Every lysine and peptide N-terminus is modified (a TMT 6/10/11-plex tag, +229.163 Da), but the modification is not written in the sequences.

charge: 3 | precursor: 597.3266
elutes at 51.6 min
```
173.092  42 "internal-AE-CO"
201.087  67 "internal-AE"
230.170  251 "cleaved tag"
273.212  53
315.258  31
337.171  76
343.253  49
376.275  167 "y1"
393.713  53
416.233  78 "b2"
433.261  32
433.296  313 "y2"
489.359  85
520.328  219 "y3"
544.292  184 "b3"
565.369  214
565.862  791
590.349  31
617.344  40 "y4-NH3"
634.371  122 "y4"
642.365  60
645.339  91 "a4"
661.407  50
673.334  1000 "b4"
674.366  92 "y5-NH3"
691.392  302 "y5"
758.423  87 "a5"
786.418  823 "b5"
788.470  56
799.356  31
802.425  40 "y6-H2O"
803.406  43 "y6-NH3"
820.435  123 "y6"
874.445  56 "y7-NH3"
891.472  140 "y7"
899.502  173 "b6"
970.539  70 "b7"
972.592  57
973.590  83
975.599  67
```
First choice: DAQELIAEGNSGK
Match confidence: almost certain, 99%
Modifications: only the fixed ones | Calculated monoisotopic mass: 1788.9623 Da | Matched intensity: 71% | Bonds covered: 11 of 12 | Order not fixed by the main ion series: D1-A2

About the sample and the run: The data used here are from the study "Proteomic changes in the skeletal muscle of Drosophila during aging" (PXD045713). Sample species: Drosophila melanogaster. Enzymatic digestion was performed using trypsin. The mass spectrometer used was Orbitrap Fusion, with HCD as the fragmentation method.